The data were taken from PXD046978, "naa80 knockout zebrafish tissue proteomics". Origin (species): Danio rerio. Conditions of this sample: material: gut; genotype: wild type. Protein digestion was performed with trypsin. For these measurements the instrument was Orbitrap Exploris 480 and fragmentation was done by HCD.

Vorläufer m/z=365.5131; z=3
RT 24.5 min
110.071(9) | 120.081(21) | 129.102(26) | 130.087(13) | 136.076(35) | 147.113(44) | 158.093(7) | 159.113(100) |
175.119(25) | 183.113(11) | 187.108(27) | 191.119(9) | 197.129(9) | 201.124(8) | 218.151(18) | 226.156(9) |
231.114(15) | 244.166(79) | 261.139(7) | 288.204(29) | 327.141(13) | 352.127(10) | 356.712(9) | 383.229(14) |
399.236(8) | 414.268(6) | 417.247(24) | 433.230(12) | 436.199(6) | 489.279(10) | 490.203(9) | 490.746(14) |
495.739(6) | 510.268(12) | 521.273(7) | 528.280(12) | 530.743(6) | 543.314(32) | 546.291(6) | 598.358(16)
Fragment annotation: 175.119 is y_1; 288.204 is y_2; 417.247 is y_3; 546.291 is y_4; 433.230 is y_6^2; 490.746 is y_7^2; 158.093 is y_1-NH3; 399.236 is y_3-H2O; 528.280 is y_4-H2O; 136.076 is imm. Y
Top candidate: NDRYEEIR
Match confidence: 0.99
Modifications: none; Molecular formula: C45H71N15O17; Calculated monoisotopic mass: 1093.5152 Da; Precursor error: +2.0 ppm; Backbone bonds with an ion: 6 of 7; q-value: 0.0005; Species: Danio rerio